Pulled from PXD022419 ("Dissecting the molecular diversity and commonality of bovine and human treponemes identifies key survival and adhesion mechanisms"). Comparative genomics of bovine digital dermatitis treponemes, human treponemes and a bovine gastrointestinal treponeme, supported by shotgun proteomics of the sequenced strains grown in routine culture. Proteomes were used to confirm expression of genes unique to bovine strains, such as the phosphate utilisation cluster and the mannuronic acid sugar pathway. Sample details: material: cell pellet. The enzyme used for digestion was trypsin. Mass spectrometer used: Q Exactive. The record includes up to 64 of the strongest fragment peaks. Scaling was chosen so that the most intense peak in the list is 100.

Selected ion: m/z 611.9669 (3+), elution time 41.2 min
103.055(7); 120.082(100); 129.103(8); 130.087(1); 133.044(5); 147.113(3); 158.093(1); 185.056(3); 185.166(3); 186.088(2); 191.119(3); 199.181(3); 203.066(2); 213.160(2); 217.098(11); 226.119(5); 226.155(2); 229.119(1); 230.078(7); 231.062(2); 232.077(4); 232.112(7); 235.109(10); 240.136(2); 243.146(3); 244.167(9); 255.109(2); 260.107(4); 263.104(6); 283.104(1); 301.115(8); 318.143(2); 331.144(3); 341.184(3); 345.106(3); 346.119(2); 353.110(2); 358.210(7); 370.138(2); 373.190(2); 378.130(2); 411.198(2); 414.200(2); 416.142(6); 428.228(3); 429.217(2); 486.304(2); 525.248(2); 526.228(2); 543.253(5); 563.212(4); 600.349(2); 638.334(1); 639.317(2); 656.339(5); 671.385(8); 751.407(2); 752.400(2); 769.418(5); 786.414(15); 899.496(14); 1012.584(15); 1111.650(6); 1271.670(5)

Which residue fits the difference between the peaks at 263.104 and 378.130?
gap=115.026; residue=aspartate (D); residue mass=115.027

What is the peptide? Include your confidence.
FDDNAC[+57.0215]VLIDANKNPK
Reliability: 99%

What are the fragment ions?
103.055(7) [?]; 120.082(100) [imm. F]; 129.103(8) [y1-H2O]; 130.087(1) [y1-NH3]; 133.044(5) [imm. C(cam)]; 147.113(3) [y1]; 158.093(1) [int. NA-CO]; 185.056(3) [?]; 185.166(3) [int. VL-CO]; 186.088(2) [int. NA]; 191.119(3) [?]; 199.181(3) [?]; 203.066(2) [int. DD-CO]; 213.160(2) [int. VL]; 217.098(11) [?]; 226.119(5) [?]; 226.155(2) [y2-H2O]; 229.119(1) [int. ID]; 230.078(7) [int. DN]; 231.062(2) [int. DD]; 232.077(4) [int. AC[+57.0215]]; 232.112(7) [int. C[+57.0215]V-CO]; 235.109(10) [a2]; 240.136(2) [?]; 243.146(3) [int. NK]; 244.167(9) [y2]; 255.109(2) [?]; 260.107(4) [int. C[+57.0215]V]; 263.104(6) [b2]; 283.104(1) [?]; 301.115(8) [int. DNA]; 318.143(2) [?]; 331.144(3) [int. AC[+57.0215]V]; 341.184(3) [y3-NH3]; 345.106(3) [int. DDN]; 346.119(2) [int. NAC[+57.0215]]; 353.110(2) [?]; 358.210(7) [y3]; 370.138(2) [?]; 373.190(2) [int. C[+57.0215]VL]; 378.130(2) [b3]; 411.198(2) [?]; 414.200(2) [int. IDAN]; 416.142(6) [int. DDNA]; 428.228(3) [int. ANKN]; 429.217(2) [?]; 486.304(2) [y4]; 525.248(2) [?]; 526.228(2) [?]; 543.253(5) [?]; 563.212(4) [b5]; 600.349(2) [y5]; 638.334(1) [?]; 639.317(2) [?]; 656.339(5) [?]; 671.385(8) [y6]; 751.407(2) [?]; 752.400(2) [?]; 769.418(5) [?]; 786.414(15) [y7]; 899.496(14) [y8]; 1012.584(15) [y9]; 1111.650(6) [y10]; 1271.670(5) [y11]

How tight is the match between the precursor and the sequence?
The deviation from the calculated m/z of 611.9648 is +3.4 ppm.

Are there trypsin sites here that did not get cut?
1 (after K13).